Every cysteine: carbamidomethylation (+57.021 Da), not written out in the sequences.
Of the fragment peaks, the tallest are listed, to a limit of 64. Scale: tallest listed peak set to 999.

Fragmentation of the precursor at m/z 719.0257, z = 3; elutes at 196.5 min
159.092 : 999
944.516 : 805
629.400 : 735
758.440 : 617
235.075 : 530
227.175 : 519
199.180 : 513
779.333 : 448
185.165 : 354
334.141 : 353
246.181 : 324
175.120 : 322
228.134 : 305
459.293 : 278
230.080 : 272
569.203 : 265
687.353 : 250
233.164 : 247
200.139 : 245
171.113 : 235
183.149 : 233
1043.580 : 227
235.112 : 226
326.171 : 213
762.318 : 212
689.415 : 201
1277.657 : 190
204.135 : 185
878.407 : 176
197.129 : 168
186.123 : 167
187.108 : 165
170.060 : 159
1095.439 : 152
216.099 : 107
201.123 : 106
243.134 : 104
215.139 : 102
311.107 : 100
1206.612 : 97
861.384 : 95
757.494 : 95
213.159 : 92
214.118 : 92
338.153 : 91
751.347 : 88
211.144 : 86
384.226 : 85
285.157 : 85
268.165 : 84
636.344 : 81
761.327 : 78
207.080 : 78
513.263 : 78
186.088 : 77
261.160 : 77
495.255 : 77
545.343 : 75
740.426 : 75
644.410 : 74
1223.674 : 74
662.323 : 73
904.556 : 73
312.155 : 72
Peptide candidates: {"YM(ox)NSGPIVAM(diox)VWEGLNVVK": 0.90}
Chemical formula: C96H151N23O29S2
Calculated mass: 2154.0489 Da
Bond coverage: 11 of 18
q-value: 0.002
Fragment annotation: 246.181: y2, 459.293: y4, 629.400: y6, 758.440: y7, 944.516: y8, 1043.580: y9, 1206.612: y10, 1277.657: y11, 311.107: b2, 569.203: b5, 779.333: b7, 878.407: b8, 740.426: y7-H2O, 761.327: b7-H2O, 762.318: b7-NH3, 861.384: b8-NH3, 1095.439: b10-NH3, 751.347: a7, 171.113: VA internal, 183.149: PI-CO internal, 185.165: IV-CO internal, 186.123: NV-CO internal, 200.139: LN-CO internal, 207.080: AM(diox)-CO internal, 211.144: PI internal, 213.159: IV internal, 214.118: NV internal, 228.134: LN internal, 235.075: AM(diox) internal, 268.165: GPI internal, 285.157: GLN internal, 334.141: VAM(diox) internal, 384.226: GLNV internal, 159.092: Imm-W

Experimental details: Taxonomy: Taeniopygia guttata. The sample: run type: fraction series; extract: RIPA buffer protein extract, SDS-PAGE in-gel tryptic digest. Digestion: trypsin. The instrument in this experiment was Q Exactive; ions were fragmented by HCD.